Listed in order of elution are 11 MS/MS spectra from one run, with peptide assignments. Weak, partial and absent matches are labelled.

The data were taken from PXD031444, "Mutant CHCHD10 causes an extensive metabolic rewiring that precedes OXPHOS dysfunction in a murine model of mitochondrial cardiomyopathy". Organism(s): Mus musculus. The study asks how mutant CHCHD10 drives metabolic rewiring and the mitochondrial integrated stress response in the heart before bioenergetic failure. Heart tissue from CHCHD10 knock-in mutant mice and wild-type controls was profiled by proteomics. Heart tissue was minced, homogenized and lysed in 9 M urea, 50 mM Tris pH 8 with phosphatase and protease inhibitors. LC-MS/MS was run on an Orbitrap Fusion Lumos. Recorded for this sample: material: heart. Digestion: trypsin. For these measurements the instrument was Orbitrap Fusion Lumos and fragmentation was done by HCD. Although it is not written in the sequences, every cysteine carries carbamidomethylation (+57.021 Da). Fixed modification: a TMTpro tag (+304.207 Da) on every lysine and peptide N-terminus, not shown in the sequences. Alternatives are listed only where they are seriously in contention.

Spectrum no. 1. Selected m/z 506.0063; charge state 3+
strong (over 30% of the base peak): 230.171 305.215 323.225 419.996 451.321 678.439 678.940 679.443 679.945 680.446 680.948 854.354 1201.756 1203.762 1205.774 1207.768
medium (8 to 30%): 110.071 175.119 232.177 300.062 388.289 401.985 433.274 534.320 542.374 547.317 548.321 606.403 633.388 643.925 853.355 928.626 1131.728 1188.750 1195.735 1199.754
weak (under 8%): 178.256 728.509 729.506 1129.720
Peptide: no reliable match

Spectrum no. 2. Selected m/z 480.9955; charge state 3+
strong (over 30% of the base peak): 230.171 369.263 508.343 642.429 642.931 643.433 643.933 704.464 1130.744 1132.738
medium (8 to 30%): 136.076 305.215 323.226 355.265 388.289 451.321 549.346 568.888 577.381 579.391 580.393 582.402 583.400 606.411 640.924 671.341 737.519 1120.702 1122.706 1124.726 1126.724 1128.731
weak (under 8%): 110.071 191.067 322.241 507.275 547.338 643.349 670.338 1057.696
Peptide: none found

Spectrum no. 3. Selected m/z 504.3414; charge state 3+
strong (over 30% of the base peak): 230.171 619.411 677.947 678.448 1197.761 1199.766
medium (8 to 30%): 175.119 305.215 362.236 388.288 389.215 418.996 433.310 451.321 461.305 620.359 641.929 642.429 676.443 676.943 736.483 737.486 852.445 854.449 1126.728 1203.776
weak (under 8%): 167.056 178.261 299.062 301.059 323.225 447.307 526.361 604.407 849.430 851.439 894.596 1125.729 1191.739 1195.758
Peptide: none found

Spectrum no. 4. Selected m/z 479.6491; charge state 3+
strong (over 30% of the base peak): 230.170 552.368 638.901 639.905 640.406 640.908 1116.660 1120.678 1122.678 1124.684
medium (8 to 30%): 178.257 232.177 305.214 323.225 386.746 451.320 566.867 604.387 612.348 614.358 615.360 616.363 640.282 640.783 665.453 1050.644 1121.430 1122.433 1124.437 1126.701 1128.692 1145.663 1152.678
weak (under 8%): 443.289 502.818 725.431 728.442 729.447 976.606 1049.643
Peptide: LGSPILTK - 0.50
Fragment assignments:
552.368 → y2+
451.320 → y1+
665.453 → y3+
305.214 → tag ion

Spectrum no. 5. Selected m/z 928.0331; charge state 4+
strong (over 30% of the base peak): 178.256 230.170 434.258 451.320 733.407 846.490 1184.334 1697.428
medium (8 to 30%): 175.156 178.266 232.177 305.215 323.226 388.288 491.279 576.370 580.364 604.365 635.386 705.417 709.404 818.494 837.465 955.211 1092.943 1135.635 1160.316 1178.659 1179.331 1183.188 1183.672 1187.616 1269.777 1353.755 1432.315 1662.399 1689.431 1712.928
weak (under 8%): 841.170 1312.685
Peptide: none found

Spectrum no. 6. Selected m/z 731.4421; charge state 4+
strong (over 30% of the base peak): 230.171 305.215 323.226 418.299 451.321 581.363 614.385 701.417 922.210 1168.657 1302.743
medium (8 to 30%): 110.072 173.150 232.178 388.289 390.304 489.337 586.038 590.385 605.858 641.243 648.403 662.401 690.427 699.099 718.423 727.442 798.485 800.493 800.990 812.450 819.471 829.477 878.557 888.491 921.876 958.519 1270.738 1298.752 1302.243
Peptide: no reliable match

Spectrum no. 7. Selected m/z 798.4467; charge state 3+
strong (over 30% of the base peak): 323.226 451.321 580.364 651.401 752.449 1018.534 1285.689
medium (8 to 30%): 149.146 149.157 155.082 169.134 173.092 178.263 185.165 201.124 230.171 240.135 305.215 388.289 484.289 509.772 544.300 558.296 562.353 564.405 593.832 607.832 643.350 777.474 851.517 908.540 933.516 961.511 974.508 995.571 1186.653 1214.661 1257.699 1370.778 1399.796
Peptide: unassigned

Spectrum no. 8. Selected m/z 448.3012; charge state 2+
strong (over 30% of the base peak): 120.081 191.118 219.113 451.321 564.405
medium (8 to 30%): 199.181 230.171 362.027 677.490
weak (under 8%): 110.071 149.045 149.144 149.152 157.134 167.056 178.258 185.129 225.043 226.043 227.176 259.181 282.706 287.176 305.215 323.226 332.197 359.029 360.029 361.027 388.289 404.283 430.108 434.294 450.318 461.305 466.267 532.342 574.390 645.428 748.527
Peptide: unidentified

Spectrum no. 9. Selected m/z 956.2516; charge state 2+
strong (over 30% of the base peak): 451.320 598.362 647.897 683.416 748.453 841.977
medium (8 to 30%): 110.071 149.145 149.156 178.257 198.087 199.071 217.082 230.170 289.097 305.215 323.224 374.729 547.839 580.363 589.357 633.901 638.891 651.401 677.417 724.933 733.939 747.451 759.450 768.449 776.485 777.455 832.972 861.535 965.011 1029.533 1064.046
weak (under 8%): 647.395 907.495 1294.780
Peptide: no confident match

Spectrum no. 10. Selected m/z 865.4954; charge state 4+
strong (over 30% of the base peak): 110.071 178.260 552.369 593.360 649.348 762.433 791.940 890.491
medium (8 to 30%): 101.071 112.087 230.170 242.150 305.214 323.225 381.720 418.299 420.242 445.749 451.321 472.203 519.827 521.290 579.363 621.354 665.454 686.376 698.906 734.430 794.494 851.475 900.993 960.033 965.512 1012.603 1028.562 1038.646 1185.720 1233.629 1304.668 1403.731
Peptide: unidentified

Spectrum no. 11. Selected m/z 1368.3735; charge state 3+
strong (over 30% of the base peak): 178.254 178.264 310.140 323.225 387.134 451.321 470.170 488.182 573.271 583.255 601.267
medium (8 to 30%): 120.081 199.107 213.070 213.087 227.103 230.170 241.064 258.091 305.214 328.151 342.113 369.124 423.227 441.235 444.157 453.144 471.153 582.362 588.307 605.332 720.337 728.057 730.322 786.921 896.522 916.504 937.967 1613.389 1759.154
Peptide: no reliable match